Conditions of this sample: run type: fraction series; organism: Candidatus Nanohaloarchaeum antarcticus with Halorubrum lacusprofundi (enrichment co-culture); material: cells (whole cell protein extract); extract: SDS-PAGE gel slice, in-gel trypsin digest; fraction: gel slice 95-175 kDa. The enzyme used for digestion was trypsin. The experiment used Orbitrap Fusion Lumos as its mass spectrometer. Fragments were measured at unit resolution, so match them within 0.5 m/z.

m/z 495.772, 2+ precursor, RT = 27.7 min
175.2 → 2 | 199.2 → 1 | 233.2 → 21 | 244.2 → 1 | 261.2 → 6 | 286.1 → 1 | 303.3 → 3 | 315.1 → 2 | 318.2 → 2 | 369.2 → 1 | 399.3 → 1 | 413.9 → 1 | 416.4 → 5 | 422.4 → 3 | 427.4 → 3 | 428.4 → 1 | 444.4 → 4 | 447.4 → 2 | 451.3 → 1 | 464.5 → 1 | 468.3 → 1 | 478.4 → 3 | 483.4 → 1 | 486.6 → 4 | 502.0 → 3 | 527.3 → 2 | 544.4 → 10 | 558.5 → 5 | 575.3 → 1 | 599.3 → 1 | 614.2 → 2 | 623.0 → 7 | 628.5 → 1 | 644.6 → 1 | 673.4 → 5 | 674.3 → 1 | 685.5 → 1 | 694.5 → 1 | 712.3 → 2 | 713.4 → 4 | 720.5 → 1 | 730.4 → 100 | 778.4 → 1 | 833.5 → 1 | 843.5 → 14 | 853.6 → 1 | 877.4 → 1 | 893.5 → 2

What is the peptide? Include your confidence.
{"FLGEQIQR": 0.99}

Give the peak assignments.
y1 175.2, a2 233.2, b2 261.2, y2 303.3, y3 416.4, y7 2+ 422.4, y4 544.4, y5 673.4, y5 isotope 674.3, y6-NH3 713.4, y6 730.4, y7 843.5

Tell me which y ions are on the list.
y1, y2, y3, y4, y5, y6 and y7.

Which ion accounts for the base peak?
m/z 730.4 is y6: the last 6 residues (GEQIQR), charge 1+.

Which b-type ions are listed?
b2.